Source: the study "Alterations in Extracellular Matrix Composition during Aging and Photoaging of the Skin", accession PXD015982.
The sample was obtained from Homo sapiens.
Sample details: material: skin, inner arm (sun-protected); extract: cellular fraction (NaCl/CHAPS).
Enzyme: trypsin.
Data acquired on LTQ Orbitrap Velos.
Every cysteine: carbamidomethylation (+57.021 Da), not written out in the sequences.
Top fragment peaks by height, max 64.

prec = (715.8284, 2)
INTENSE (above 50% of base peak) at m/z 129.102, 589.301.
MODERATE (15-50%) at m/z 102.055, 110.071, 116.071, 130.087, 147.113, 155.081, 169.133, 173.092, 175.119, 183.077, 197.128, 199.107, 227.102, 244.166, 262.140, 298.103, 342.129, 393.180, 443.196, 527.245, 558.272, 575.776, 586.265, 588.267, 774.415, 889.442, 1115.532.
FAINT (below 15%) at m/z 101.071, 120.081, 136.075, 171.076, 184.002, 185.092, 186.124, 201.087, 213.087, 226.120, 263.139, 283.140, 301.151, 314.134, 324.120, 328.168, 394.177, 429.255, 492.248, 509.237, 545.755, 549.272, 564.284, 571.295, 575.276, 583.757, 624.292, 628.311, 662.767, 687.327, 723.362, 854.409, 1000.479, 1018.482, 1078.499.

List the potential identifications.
{"EADPEDGKPVMDK": "very high"}

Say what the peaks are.
102.06 [a1]; 129.10 [y1-18]; 130.09 [y1-17]; 147.11 [y1]; 169.13 [internal PV-28]; 173.09 [a2]; 183.08 [b2-18]; 185.09 [internal DP-28]; 186.12 [internal GK]; 197.13 [internal PV]; 199.11 [internal PE-28]; 201.09 [b2]; 213.09 [internal DP]; 227.10 [internal PE]; 262.14 [y2]; 298.10 [b3-18]; 301.15 [internal DGK]; 324.12 [internal DPE-18]; 328.17 [internal PVM]; 342.13 [internal DPE]; 393.18 [y3]; 443.20 [internal PVMD]; 492.25 [y4]; 527.25 [internal PEDGK]; 549.27 [y10-18(2+)]; 558.27 [y10(2+)]; 571.30 [y5-18]; 589.30 [y5]; 774.42 [y7]; 889.44 [y8]; 1000.48 [y9-18]; 1018.48 [y9]; 1115.53 [y10]

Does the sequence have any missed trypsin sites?
There are none.